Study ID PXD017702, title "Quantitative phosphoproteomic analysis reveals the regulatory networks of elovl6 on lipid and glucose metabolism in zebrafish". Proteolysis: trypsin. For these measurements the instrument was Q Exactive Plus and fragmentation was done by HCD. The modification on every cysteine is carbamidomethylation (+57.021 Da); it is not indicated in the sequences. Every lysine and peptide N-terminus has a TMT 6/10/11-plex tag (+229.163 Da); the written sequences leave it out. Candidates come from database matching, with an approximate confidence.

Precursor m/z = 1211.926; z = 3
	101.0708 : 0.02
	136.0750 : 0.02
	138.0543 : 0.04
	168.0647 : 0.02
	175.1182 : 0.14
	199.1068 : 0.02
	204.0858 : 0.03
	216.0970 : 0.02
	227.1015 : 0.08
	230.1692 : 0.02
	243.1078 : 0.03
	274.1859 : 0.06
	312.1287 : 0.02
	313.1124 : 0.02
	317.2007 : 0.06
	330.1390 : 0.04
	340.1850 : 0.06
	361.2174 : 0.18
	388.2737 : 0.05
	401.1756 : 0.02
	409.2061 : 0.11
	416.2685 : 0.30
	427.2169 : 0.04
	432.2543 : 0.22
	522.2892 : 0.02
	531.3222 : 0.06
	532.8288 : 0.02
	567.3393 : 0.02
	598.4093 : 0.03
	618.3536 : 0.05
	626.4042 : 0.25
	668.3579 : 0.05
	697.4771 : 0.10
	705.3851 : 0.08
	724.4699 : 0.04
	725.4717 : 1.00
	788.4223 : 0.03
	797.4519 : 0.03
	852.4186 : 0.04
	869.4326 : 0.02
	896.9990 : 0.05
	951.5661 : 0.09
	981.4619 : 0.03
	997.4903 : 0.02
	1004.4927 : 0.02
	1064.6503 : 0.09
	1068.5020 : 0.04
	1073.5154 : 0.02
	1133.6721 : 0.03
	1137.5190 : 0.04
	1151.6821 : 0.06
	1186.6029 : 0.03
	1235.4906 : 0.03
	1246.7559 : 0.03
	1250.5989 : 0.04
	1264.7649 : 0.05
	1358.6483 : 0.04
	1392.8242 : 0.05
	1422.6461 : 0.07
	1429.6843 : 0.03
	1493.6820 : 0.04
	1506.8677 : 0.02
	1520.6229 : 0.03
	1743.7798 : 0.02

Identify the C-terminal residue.
Arginine, R.

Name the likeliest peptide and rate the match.
SVPLVPELSLQNSQASYAGDLS[+79.9663]SEM[+15.9949]SSVASVR (90%); else SVPLVPELSLQNSQASYAGDLSS[+79.9663]EM[+15.9949]SSVASVR (5%)
Too few site-determining ions to place the modification firmly.

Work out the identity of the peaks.
| m/z | ion |
|---|---|
| 101.0708 | immonium Q |
| 136.0750 | immonium Y |
| 175.1182 | y1 |
| 199.1068 | int(PE-CO) |
| 216.0970 | int(SQ) |
| 227.1015 | int(PE) |
| 230.1692 | intact tag |
| 243.1078 | int(QN) |
| 274.1859 | y2 |
| 312.1287 | int(QNS-H2O) |
| 317.2007 | b1 |
| 330.1390 | int(QNS) |
| 340.1850 | int(PEL) |
| 361.2174 | y3 |
| 388.2737 | a2 |
| 401.1756 | int(NSQA) |
| 416.2685 | b2 |
| 427.2169 | int(PELS) |
| 432.2543 | y4 |
| 531.3222 | y5 |
| 598.4093 | a4 |
| 618.3536 | y6 |
| 626.4042 | b4 |
| 668.3579 | int(PELSLQ) |
| 697.4771 | a5 |
| 705.3851 | y7 |
| 725.4717 | b5 |
| 788.4223 | y8-CH4SO |
| 852.4186 | y8 |
| 951.5661 | b7 |
| 981.4619 | y9 |
| 1004.4927 | y10-CH4SO |
| 1064.6503 | b8 |
| 1068.5020 | y10 |
| 1133.6721 | b9-H2O |
| 1137.5190 | y11-H3PO4 |
| 1151.6821 | b9 |
| 1235.4906 | y11 |
| 1246.7559 | b10-H2O |
| 1250.5989 | y12-H3PO4 |
| 1264.7649 | b10 |
| 1392.8242 | b11 |
| 1422.6461 | y14-H3PO4 |
| 1493.6820 | y15-H3PO4 |
| 1506.8677 | b12 |
| 1520.6229 | y14 |
| 1743.7798 | y17-H3PO4 |

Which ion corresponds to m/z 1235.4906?
The ion y11 gives the peak at m/z 1235.4906; it corresponds to the last 11 residues (SSEMSSVASVR), charge 1+.

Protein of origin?
Vitellogenin 1 (vtg1, Q1LWN2), residues 930 to 961; the same sequence is also encoded elsewhere (other genes: 1).

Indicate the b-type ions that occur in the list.
b1, b2, b4, b5, b7, b8, b9, b10, b11 and b12.